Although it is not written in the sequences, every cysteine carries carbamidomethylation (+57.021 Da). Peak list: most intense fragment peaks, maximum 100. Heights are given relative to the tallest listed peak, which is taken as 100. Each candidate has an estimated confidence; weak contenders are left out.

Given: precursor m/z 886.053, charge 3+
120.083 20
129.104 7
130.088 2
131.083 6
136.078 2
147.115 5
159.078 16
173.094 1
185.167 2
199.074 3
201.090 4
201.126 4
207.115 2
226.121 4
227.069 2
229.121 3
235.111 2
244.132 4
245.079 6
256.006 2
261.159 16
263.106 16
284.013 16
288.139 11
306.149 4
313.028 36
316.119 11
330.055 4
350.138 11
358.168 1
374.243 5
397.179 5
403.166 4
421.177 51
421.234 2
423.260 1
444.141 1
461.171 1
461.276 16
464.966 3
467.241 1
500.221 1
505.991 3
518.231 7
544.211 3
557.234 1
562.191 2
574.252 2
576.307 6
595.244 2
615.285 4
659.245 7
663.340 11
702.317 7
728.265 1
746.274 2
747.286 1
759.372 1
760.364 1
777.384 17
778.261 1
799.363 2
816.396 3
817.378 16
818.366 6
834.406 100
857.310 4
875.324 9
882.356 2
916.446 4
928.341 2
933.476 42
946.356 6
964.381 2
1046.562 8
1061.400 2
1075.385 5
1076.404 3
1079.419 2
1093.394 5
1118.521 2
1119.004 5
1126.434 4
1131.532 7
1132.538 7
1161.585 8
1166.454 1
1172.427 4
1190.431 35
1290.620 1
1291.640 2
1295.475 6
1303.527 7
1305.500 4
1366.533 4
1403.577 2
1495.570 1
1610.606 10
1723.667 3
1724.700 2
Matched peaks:
147.115  y(1)
261.159  y(2)
131.083  y(2)^2
374.243  y(3)
461.276  y(4)
576.307  y(5)
663.340  y(6)
777.384  y(7)
834.406  y(8)
933.476  y(9)
467.241  y(9)^2
1046.562  y(10)
1161.585  y(11)
159.078  b(2)
306.149  b(3)
421.177  b(4)
518.231  b(5)
615.285  b(6)
702.317  b(7)
964.381  b(9)
1079.419  b(10)
1166.454  b(11)
1366.533  b(13)
1495.570  b(14)
1610.606  b(15)
129.104  y(1)-18
130.088  y(1)-17
244.132  y(2)-17
759.372  y(7)-18
760.364  y(7)-17
816.396  y(8)-18
817.378  y(8)-17
916.446  y(9)-17
288.139  b(3)-18
403.166  b(4)-18
500.221  b(5)-18
1061.400  b(10)-18
173.094  internal EA-28
201.090  internal EA
201.126  internal SL
207.115  internal SF-28
227.069  internal ED-18
229.121  internal DL
235.111  internal SF
245.079  internal ED
263.106  internal FD
316.119  internal AED
350.138  internal SFD
358.168  internal EDL
397.179  internal DPPS
544.211  internal PPSDM(+15.99)
562.191  internal PSDM(+15.99)D
659.245  internal PPSDM(+15.99)D
120.083  immonium F
Sequence: ASFDPPSDM(+15.99)DSEAEDLVGNSDSLNK, probability 99%
Modifications: oxidation on M9
Intensity explained: 69%
Bond coverage: 21 of 24
Protein: Golgin subfamily A member 4 (GOLGA4, Q13439)
Position in protein: 112-136
Taxon: Homo sapiens
Order taken from the database: A1-S2, D8-M9, E12-A13

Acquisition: Sampled organism(s): Homo sapiens. Dissociation method: HCD.